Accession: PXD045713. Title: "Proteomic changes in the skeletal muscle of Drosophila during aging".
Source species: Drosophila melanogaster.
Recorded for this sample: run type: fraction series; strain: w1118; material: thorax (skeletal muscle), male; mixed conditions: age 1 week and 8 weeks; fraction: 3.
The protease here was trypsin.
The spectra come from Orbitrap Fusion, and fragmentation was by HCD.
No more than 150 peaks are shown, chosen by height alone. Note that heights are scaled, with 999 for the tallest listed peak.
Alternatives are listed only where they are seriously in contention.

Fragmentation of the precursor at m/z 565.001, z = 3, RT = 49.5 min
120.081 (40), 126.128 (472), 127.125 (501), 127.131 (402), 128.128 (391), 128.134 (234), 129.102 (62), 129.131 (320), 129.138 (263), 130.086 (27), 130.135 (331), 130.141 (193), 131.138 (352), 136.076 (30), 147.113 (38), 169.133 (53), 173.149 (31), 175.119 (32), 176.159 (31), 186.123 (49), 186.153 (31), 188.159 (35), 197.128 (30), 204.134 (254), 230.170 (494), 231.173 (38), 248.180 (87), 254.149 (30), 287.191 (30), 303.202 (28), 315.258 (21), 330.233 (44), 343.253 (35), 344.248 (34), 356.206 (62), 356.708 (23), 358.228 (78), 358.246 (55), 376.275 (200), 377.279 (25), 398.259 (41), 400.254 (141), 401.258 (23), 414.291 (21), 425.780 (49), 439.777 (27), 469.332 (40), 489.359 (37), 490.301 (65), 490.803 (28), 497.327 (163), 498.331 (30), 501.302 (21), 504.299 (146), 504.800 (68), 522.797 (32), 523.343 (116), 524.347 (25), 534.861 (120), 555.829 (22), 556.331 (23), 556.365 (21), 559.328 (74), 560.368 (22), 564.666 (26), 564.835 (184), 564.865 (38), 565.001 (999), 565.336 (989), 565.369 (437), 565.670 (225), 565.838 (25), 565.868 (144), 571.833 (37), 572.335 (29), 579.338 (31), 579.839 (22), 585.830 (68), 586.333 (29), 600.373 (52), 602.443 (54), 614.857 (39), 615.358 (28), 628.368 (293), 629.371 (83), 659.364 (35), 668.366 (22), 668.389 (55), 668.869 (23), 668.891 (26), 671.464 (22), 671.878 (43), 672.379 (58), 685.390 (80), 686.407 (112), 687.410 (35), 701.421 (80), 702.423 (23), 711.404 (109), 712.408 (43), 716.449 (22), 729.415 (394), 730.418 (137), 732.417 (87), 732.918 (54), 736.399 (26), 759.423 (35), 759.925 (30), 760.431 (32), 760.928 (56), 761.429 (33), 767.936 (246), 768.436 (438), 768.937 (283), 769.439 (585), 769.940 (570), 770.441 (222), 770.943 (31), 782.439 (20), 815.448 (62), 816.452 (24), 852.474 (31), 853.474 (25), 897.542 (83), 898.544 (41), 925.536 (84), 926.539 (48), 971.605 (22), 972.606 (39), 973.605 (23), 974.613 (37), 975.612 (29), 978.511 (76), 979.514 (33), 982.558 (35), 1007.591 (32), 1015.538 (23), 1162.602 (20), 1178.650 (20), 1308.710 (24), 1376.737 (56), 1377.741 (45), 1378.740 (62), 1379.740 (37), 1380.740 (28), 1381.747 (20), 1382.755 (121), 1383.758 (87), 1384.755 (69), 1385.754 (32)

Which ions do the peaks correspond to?
y1 376.275; y2 523.343; y3 686.407; y4 815.448; y5 978.511; y6++ 668.389; b1 358.228; b2++ 358.246; b3++ 439.777; b4 1007.591; b4++ 504.299; b5++ 585.830; b6++ 659.364; a1 330.233; parent-NH3+++ 559.328; parent+++ 565.001; imm F 120.081; imm Y 136.076; intact tag 230.170; reporter ion 126.128; reporter ion 127.125; reporter ion 127.131; reporter ion 128.128; reporter ion 128.134; reporter ion 129.131; reporter ion 129.138; reporter ion 130.135; reporter ion 130.141; reporter ion 131.138; intact tag isotope 231.173; y1 isotope 377.279; b4++ isotope 504.800; y2 isotope 524.347; parent+++ isotope 565.336; parent+++ 2nd isotope 565.670; b5++ isotope 586.333; y6++ isotope 668.891; y3 isotope 687.410; y4 isotope 816.452; y5 isotope 979.514

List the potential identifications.
[TMT6plex]-QK[TMT6plex]YEYFK[TMT6plex] (confident)

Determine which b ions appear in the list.
b1, b2, b3, b4, b5 and b6.

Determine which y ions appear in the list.
y1, y2, y3, y4, y5 and y6.